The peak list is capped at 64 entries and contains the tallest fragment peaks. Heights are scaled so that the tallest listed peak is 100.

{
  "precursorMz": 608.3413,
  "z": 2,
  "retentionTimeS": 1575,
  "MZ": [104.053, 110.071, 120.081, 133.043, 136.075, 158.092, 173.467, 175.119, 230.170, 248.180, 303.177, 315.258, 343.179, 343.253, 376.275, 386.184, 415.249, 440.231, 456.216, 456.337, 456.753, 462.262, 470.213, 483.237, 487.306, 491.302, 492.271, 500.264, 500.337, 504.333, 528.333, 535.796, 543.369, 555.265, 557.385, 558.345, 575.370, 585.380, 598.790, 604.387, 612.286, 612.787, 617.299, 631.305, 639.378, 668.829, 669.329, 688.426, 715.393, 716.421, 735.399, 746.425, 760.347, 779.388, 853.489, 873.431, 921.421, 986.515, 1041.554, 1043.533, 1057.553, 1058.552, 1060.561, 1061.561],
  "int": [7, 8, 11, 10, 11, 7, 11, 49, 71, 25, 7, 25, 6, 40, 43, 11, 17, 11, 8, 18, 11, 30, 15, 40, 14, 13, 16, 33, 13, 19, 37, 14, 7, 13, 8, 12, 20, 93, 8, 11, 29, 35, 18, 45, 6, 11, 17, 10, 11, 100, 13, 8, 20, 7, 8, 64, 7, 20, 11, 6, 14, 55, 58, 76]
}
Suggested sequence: [TMT6plex]-ILEMPPMR (near certain)
Modifications: a TMT 6/10/11-plex tag on the N-terminus
Formula: C51[13C]4H95N12[15N]O13S2
Error: -3.1 ppm
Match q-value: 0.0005
Protein's organism: Chaetomium thermophilum
Observed mass: 1214.668 Da
What each peak is: 104.05 (imm M), 158.09 (y1-NH3), 175.12 (y1), 230.17 (tag ion), 315.26 (a1), 343.25 (b1), 386.18 (y3-NH3), 456.34 (b2), 483.24 (y4-NH3), 500.26 (y4), 557.39 (a3), 585.38 (b3), 631.31 (y5), 688.43 (a4), 716.42 (b4), 760.35 (y6), 873.43 (y7)

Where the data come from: Biological source: Thermochaetoides thermophila. The sample: strain: CGMCC 3.17990; material: mycelium; medium: CCM medium; time: 3 days growth; temperature: 30, 50 and 55 °C mixed in one TMT set; fraction: 16. Cleavage enzyme: trypsin. Fragmentation by HCD; spectra measured on Q Exactive Plus.